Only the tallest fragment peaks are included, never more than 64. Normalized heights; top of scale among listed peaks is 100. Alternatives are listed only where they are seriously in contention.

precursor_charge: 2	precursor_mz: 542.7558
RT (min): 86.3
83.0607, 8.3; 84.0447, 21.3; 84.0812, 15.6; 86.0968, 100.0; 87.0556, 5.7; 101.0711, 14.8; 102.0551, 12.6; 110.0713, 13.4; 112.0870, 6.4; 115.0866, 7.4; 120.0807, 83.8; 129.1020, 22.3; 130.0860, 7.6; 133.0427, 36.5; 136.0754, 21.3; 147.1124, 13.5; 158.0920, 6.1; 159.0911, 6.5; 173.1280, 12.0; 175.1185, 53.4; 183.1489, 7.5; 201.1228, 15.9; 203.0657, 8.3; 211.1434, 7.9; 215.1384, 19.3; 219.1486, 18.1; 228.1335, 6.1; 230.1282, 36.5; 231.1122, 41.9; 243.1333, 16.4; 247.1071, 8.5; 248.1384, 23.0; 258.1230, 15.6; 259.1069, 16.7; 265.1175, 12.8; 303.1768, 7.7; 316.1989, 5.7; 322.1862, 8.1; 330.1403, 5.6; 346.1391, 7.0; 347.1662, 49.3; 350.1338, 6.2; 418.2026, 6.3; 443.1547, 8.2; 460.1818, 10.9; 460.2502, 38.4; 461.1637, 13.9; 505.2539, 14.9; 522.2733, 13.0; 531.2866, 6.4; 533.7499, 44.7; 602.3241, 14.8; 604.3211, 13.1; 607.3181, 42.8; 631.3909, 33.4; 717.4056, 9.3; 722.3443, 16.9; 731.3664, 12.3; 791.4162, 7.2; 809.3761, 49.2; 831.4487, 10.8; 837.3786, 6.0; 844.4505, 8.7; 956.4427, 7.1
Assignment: QFSDFLGDR 99%
Formula: C48H69N13O16
Monoisotopic mass: 1083.4985 Da
Backbone bonds with an ion: 7 of 8
Protein match: glutathione transferase (GSTM3, A0A671TME4)
Residues: 136-144
Protein's organism: Sparus aurata
Precursor neutral mass: 1083.497 Da
Order not fixed by the main ion series: G7-D8
Fragment matches: 175.1185 (y1); 347.1662 (y3); 460.2502 (y4); 607.3181 (y5); 722.3443 (y6); 809.3761 (y7); 956.4427 (y8); 158.0920 (y1-NH3); 330.1403 (y3-NH3); 258.1230 (b2-H2O); 259.1069 (b2-NH3); 346.1391 (b3-NH3); 460.1818 (b4-H2O); 461.1637 (b4-NH3); 101.0711 (a1); 248.1384 (a2); 533.7499 (prec-H2O++); 203.0657 (SD internal); 350.1338 (FSD internal); 84.0447 (imm. Q-NH3); 86.0968 (imm. L/I); 112.0870 (imm. R-NH3); 120.0807 (imm. F)

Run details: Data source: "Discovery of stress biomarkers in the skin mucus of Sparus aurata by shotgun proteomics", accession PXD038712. Material from Sparus aurata was analysed. The sample: material: skin mucus; treatment: hypoxia. The digest was prepared with trypsin. Data were collected on Q Exactive.